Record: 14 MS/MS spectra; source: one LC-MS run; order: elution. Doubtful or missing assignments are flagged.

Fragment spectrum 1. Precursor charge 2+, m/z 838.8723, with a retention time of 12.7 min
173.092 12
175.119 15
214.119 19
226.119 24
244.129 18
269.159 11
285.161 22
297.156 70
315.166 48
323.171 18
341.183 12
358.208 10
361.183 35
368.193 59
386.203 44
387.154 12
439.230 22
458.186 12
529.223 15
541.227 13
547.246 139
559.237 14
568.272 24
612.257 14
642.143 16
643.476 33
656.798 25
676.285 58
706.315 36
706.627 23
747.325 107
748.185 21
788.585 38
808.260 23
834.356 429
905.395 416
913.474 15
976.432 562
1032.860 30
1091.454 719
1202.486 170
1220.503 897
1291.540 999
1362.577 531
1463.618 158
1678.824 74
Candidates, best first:
1. AAATAAEDAASAEGEGER (confident, 99%)
Chemical formula: C65H105N21O31
Intensity explained: 92%
Protein: Uncharacterized protein (CHLRE_09g395880v5, A0A2K3DEJ5)
Fragment matches: 173.092 int(AT), 175.119 y1+, 214.119 b3+, 226.119 int(AAT-H2O), 244.129 int(AAT), 297.156 b4-H2O+, 315.166 b4+, 358.208 a5+, 361.183 y3+, 368.193 b5-H2O+, 386.203 b5+, 387.154 int(AAED), 439.230 b6-H2O+, 547.246 y5+, 568.272 b7-H2O+, 676.285 y6+, 747.325 y7+, 834.356 y8+, 905.395 y9+, 976.432 y10+, 1091.454 y11+, 1202.486 y12-H2O+, 1220.503 y12+, 1291.540 y13+, 1362.577 y14+, 1463.618 y15+

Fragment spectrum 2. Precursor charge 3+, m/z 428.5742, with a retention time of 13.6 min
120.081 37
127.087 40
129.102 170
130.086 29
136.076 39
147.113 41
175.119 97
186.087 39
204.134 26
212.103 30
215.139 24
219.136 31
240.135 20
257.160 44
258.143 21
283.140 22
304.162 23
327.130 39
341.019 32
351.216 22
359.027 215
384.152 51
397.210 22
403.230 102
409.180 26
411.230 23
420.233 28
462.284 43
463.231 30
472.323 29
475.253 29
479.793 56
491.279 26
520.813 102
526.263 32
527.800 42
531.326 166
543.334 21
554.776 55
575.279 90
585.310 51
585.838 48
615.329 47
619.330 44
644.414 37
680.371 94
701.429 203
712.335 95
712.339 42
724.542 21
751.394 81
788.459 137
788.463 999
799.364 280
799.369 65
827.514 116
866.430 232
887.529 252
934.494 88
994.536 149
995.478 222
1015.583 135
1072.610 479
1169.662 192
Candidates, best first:
1. GGPGGAVSGLKVER (confident, 99%)
Chemical formula: C54H94N18O18
Intensity explained: 49%
Protein: NADPH:adrenodoxin oxidoreductase, mitochondrial (CHLRE_13g562550v5, A0A2K3CZ17)
Fragment matches: 175.119 y1+, 186.087 int(GGA), 212.103 b3+, 240.135 int(AVS-H2O), 257.160 y4-H2O++, 258.143 int(AVS), 283.140 int(PGGA), 304.162 y2+, 351.216 y6++, 403.230 y3+, 479.793 y9++, 527.800 y11-H2O++, 531.326 y4+, 644.414 y5+, 701.429 y6+, 788.463 y7+, 887.529 y8+, 1015.583 y10+, 1072.610 y11+, 1169.662 y12+

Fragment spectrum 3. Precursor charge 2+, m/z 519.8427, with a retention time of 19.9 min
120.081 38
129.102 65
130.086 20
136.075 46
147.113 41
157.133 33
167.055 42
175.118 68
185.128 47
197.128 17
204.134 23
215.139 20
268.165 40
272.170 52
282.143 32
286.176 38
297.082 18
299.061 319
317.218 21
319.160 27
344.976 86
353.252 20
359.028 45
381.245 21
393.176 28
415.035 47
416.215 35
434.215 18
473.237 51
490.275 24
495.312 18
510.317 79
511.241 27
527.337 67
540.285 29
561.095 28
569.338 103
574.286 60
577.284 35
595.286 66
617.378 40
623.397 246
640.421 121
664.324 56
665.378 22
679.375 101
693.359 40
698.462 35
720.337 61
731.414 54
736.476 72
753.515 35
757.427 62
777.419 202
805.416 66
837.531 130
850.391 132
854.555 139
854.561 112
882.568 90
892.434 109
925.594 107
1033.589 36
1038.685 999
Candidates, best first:
1. LATLLVRPR (confident, 99%)
Chemical formula: C47H87N15O11
Intensity explained: 26%
Protein: Malate synthase (MS1, Q6X898)
Fragment matches: 157.133 a2+, 175.118 y1+, 185.128 b2+, 268.165 b3-H2O+, 272.170 y2+, 286.176 b3+, 381.245 b4-H2O+, 510.317 y4-NH3+, 527.337 y4+, 623.397 y5-NH3+, 640.421 y5+, 736.476 y6-NH3+, 753.515 y6+, 837.531 y7-NH3+, 854.555 y7+, 925.594 y8+

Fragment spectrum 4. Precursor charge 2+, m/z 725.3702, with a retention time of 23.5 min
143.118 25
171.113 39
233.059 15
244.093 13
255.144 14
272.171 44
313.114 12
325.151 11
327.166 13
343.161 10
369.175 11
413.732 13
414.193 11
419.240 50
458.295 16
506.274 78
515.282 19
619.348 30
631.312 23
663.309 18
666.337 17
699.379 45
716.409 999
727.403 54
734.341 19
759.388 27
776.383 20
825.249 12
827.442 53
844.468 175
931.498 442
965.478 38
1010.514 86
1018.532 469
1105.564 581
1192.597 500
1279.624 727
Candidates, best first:
1. VASSSSSQPLSFPR (confident, 99%)
Chemical formula: C62H100N18O22
Intensity explained: 91%
Protein: Uncharacterized protein (CHLRE_06g278750v5, A8J1X0)
Fragment matches: 143.118 a2+, 171.113 b2+, 255.144 y2-NH3+, 272.171 y2+, 327.166 b4-H2O+, 413.732 y7-H2O++, 419.240 y3+, 506.274 y4+, 631.312 y12-H2O++, 699.379 y6-NH3+, 716.409 y6+, 827.442 y7-NH3+, 844.468 y7+, 931.498 y8+, 1018.532 y9+, 1105.564 y10+, 1192.597 y11+, 1279.624 y12+

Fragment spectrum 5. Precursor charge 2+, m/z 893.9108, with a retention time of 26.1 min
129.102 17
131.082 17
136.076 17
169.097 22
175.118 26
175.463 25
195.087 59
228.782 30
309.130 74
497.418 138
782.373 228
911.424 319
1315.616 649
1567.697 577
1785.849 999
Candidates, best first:
1. GHNYYQIEFTASNSR (probable, 90%)
Chemical formula: C78H111N23O26
Intensity explained: 43%
Protein: PsbP C-terminal domain-containing protein (CHLRE_12g509050v5, A8IKE6)
Fragment matches: 136.076 imm Y, 175.118 y1+, 195.087 b2+, 309.130 b3+, 782.373 y7+, 911.424 y8+, 1315.616 y11+

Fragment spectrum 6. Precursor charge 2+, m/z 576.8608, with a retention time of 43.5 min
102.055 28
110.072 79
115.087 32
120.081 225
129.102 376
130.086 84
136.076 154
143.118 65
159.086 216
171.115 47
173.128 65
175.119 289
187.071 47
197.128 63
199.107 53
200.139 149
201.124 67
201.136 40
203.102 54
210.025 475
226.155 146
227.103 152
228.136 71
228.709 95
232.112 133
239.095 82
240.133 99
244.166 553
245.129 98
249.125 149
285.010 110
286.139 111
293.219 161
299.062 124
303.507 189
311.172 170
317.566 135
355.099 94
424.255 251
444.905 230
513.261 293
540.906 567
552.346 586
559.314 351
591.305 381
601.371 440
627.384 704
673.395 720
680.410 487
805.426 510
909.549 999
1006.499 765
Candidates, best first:
1. KPVNLPFLPK (probable, 90%)
Chemical formula: C57H93N13O12
Intensity explained: 30%
Protein: Reticulon-like protein (CHLRE_06g308950v5, A0A2K3DRI8)
Fragment matches: 120.081 imm F, 129.102 y1-H2O+, 130.086 y1-NH3+, 226.155 b2+, 244.166 y2+, 311.172 int(PVN), 424.255 int(PVNL), 552.346 b5+, 601.371 y5+, 909.549 b8+

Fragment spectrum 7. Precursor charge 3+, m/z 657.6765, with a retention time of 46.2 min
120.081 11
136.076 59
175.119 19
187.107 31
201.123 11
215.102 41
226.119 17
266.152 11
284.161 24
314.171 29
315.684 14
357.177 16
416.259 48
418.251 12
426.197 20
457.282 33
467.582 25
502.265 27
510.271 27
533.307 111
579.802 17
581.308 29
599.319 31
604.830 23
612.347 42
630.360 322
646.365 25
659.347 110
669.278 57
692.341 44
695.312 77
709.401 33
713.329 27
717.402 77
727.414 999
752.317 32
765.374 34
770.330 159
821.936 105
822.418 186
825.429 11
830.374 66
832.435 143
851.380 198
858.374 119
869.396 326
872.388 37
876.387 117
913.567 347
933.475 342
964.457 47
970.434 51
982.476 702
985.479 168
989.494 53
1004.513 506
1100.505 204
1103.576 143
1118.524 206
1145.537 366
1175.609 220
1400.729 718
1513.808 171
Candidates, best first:
1. AATGC(+57.02)HATVIYVPPPFAAK (probable, 90%)
Chemical formula: C91H139N23O24S
Intensity explained: 42%
Protein: Succinate--CoA ligase [ADP-forming] subunit alpha, mitochondrial (CHLRE_03g193850v5, A8IWJ8)
Fragment matches: 120.081 imm F, 136.076 imm Y, 201.123 y2-NH3+, 226.119 b3-H2O+, 315.684 y6++, 426.197 b9-H2O++, 510.271 int(PPPFA), 533.307 y5+, 581.308 int(PPPFAA), 630.360 y6+, 669.278 b7+, 727.414 y7+, 752.317 b8-H2O+, 770.330 b8+, 851.380 b9-H2O+, 869.396 b9+, 964.457 b10-H2O+, 982.476 b10+, 1145.537 b11+

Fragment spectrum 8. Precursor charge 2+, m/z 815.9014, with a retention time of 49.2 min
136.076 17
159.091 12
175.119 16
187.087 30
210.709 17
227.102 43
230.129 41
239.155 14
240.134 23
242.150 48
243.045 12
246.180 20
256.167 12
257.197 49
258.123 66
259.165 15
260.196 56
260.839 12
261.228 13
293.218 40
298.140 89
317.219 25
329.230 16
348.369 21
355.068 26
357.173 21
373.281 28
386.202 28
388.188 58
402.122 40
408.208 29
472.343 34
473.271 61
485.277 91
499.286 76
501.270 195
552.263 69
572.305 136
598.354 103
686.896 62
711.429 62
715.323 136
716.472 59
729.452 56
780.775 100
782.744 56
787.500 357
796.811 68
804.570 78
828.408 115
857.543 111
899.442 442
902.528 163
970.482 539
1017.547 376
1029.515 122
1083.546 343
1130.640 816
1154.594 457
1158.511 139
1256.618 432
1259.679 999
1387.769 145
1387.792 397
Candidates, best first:
1. YSPEALAALYGSSSSK (probable, 90%)
Chemical formula: C72H111N17O26
Intensity explained: 23%
Protein: AAA+ ATPase domain-containing protein (CHLRE_17g739752v5, A0A2K3CRM9)
Fragment matches: 136.076 imm Y, 256.167 int(ALA), 298.140 int(PEA), 408.208 y4+, 552.263 y6+, 715.323 y7+, 828.408 y8+, 899.442 y9+, 970.482 y10+, 1154.594 y12+
Looks chimeric with: LQKELDDATLLLTR, 2+, precursor 814.97. Ions: 175.119 y1+, 242.150 b2+, 499.286 b4+, 787.500 y7+, 902.528 y8+, 1130.640 y10+, 1259.679 y11+, 1387.769 y12+

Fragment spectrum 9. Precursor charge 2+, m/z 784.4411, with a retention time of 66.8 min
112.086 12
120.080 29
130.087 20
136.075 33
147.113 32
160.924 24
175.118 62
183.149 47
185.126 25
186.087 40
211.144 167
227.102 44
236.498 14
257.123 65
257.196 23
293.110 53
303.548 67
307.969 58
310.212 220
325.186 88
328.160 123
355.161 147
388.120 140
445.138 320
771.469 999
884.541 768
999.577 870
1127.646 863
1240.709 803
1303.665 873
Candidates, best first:
1. GGAAALQDLPSLVVTR (confident, 99%)
Chemical formula: C68H118N20O22
Intensity explained: 58%
Protein: BP28 C-terminal domain-containing protein (CHLRE_12g548000v5, A0A2K3D6D3)
Fragment matches: 112.086 imm R-NH3, 175.118 y1+, 183.149 int(LP-CO), 185.126 int(AL), 186.087 b3+, 211.144 int(LP), 257.123 b4+, 328.160 b5+, 771.469 y7+, 999.577 y9+, 1127.646 y10+, 1240.709 y11+

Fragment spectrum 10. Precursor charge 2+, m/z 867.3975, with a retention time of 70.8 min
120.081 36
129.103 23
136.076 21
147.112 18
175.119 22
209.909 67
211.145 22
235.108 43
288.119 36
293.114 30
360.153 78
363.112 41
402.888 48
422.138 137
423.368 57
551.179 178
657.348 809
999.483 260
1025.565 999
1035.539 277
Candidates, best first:
1. (-17.03)-QM(+15.99)YELAVAGDPWAQR (probable, 90%)
Chemical formula: C77H112N20O24S
Intensity explained: 37%
Protein: AIG1-type G domain-containing protein (CHLRE_17g734300v5, A0A2K3CR90)
Fragment matches: 136.076 imm Y, 175.119 y1+, 293.114 int(YE), 422.138 b3+, 551.179 b4+, 657.348 y5+

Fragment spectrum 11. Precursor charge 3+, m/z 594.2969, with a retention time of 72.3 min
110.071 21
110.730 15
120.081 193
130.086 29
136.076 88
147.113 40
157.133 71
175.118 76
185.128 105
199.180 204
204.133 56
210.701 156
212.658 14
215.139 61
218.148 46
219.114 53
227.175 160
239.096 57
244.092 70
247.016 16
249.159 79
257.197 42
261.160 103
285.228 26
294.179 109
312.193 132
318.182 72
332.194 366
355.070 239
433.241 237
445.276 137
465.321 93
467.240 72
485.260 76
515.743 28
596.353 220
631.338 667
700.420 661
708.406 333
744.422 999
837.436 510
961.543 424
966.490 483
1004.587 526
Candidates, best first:
1. (-17.03)-QAINEYLEEFKSQAK (probable, 90%)
Chemical formula: C80H121N19O27
Intensity explained: 24%
Protein: ATP synthase subunit alpha, chloroplastic (atpA, P26526)
Fragment matches: 120.081 imm F, 130.086 y1-NH3+, 136.076 imm Y, 147.113 y1+, 218.148 y2+, 433.241 y4+, 708.406 y6+, 837.436 y7+, 966.490 y8+

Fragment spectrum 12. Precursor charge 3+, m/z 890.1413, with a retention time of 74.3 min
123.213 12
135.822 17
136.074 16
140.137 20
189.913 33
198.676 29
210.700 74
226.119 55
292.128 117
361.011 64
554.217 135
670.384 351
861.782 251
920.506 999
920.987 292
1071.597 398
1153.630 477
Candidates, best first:
1. YAGAPQLQPLEVIYSRPDPAEVVR (possible, 60%)
2. something unlisted (possible, 40%)
Fragment matches: 136.074 imm Y, 226.119 int(PQ), 292.128 b3+, 670.384 y6+, 920.506 y16++, 1153.630 y20++

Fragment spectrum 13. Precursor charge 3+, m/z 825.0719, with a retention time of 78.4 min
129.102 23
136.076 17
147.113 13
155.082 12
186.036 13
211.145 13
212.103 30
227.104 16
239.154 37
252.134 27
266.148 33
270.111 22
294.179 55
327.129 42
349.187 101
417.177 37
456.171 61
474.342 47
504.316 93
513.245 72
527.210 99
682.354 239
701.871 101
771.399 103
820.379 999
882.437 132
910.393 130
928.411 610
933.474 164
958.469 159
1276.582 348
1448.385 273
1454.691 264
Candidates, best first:
1. TAGPDFGPNAPPATVFLPNDEAFK (possible, 60%)
2. something unlisted (possible, 40%)
Fragment matches: 129.102 y1-H2O+, 147.113 y1+, 155.082 b2-H2O+, 211.145 int(LP), 212.103 b3-H2O+, 266.148 int(APP), 294.179 y2+, 327.129 int(PND), 417.177 int(GPDF), 456.171 int(PNDE), 527.210 int(PNDEA), 820.379 y7+, 910.393 b10-H2O+, 928.411 b10+, 1276.582 b14-H2O+

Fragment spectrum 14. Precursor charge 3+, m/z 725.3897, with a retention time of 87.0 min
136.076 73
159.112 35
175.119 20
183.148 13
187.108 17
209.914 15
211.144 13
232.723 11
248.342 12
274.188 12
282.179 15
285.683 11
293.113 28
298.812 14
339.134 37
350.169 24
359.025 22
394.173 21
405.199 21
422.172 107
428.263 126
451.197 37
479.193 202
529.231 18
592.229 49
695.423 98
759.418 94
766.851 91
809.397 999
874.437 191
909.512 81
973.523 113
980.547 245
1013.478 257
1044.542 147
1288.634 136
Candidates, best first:
1. SVYEPLATGLVAVDAM(+15.99)IPVGR (probable, 90%)
Chemical formula: C97H160N24O30S
Intensity explained: 38%
Protein: ATP synthase subunit alpha, chloroplastic (atpA, P26526)
Fragment matches: 136.076 imm Y, 159.112 a2+, 175.119 y1+, 187.108 b2+, 282.179 int(PLA), 350.169 b3+, 428.263 y4+, 695.423 y7-CH4SO+, 759.418 y7+, 874.437 y8+, 909.512 y9-CH4SO+, 973.523 y9+, 980.547 y10-CH4SO+, 1044.542 y10+

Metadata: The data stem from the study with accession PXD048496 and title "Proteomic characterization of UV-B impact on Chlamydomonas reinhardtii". Sample source (organism): Chlamydomonas reinhardtii. Cells disrupted with glass beads; membrane-enriched pellet solubilized in SDS/Laemmli, stacked in NuPAGE gel, in-gel trypsin digestion; nanoLC-MS/MS on a C18 column with 120-min gradient, Q Exactive HF, label-free. Experimental condition: material: cells, membrane-enriched pellet; treatment: UV-B; time: 16 h; medium: High Salt Medium. Protease: trypsin. Measured on Q Exactive HF.